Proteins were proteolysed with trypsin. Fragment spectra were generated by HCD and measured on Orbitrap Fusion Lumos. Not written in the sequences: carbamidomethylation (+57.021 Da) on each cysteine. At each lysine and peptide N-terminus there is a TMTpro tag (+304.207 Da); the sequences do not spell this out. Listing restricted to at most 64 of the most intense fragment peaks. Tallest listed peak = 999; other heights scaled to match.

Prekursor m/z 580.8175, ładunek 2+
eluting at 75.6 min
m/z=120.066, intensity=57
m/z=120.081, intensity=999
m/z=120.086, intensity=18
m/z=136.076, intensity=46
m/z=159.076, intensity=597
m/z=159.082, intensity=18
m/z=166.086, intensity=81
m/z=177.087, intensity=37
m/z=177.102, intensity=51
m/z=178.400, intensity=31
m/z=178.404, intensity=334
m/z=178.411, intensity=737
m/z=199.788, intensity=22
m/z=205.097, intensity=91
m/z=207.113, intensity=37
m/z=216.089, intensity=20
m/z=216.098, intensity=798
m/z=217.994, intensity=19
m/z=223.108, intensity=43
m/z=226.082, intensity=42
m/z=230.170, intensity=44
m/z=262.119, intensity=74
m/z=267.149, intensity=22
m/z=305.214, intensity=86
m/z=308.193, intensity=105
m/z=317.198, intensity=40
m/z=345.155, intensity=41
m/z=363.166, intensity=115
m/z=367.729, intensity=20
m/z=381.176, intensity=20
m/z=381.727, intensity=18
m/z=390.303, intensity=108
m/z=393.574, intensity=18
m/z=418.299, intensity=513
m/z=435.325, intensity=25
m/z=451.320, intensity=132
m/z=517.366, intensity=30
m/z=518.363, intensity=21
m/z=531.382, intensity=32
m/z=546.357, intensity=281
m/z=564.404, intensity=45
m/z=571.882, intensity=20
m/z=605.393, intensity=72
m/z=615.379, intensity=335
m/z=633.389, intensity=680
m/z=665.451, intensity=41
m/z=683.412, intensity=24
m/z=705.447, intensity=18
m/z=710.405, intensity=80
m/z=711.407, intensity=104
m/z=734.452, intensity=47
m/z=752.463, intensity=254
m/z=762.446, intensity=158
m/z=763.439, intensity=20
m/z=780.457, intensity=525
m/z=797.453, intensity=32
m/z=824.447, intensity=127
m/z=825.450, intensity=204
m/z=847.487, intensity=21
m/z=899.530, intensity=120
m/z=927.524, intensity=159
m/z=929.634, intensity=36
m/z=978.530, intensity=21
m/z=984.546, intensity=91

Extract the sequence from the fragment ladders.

At charge 2+, a precursor m/z of 580.8175 gives a neutral mass of 1159.620 Da.

The y ladder begins at 19.018 (water plus a proton) and is read from the C-terminus:
y1 120.066: +101.048 = T
y2 177.087: +57.021 = G
y4 381.176: +204.089 = a gap that could be F + G
From the final y ion to the whole peptide (MH+): 779.45 = a stretch that the mass alone does not identify

Reading from the N-terminal end, the b series starts at a proton (1.007):
b1 418.299: +417.292 = L/I with the terminal +304.21
b2 546.357: +128.058 = Q
b3 633.389: +87.032 = S
b4 780.457: +147.068 = F
b5 927.524: +147.067 = F
b6 984.546: +57.022 = G
Gap between the last b ion and the whole peptide (MH+, less water): 158.07 = a gap that could be A + S, or G + T

The matched peptide reads LQSFFGGT and has a calculated mass of 1159.620 Da. The mass differences alone cannot distinguish L from I.

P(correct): 0.99
Fragment annotation: 120.07 y1, 120.08 imm F, 159.08 y2-H2O, 177.09 y2, 177.10 internal FG-CO, 205.10 internal FG, 216.10 y3-H2O, 262.12 internal FGG, 305.21 cleaved tag, 363.17 y4-H2O, 381.18 y4, 390.30 a1, 418.30 b1, 518.36 a2, 546.36 b2, 605.39 a3, 615.38 b3-H2O, 633.39 b3, 752.46 a4, 762.45 b4-H2O, 780.46 b4, 899.53 a5, 927.52 b5, 984.55 b6